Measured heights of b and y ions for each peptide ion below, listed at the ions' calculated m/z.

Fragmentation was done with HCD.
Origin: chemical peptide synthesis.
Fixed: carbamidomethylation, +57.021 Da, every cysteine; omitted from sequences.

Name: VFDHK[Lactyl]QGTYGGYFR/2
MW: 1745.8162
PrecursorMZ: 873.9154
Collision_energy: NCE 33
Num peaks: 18
175.119 35 y1
322.187 6 y2
499.230 28 b4
542.272 6 y4
599.294 25 y5
693.333 31 y11^2
699.346 22 b5
750.847 13 y12^2
762.357 17 y6
824.381 14 y13^2
827.405 9 b6
863.405 16 y7
920.426 95 y8
1048.485 100 y9
1248.601 89 y10
1262.580 4 b11
1385.660 19 y11
1500.687 14 y12

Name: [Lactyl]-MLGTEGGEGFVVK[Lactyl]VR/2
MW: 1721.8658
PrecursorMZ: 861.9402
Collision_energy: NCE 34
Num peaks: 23
175.119 35 y1
204.069 13 b1
274.187 19 y2
317.153 40 b2
374.174 31 b3
474.303 41 y3
475.222 12 b4
573.372 36 y4
604.265 4 b5
661.286 5 b6
672.440 29 y5
718.308 4 b7
819.509 15 y6
847.350 4 b8
876.530 61 y7
904.372 3 b9
1005.573 20 y8
1062.594 39 y9
1119.616 100 y10
1248.658 41 y11
1349.706 10 y12
1406.727 14 y13
1519.812 2 y14

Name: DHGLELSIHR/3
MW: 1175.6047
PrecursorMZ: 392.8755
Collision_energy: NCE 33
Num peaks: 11
175.119 15 y1
212.103 2 b4^2
253.093 7 b2
310.115 7 b3
312.178 9 y2
423.199 100 b4
425.262 4 y3
512.294 7 y4
552.241 10 b5
665.325 37 b6
752.357 3 b7

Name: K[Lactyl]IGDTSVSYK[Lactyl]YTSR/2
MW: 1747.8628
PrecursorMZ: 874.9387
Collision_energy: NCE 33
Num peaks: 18
175.119 7 y1
262.151 4 y2
314.207 14 b2
363.199 7 y3
371.229 6 b3
486.256 9 b4
526.262 15 y4
587.304 1 b5
726.378 9 y5
860.436 1 b8
889.441 12 y6
976.473 46 y7
1075.542 15 y8
1162.574 29 y9
1263.622 34 y10
1378.649 10 y11
1435.670 100 y12
1548.754 11 y13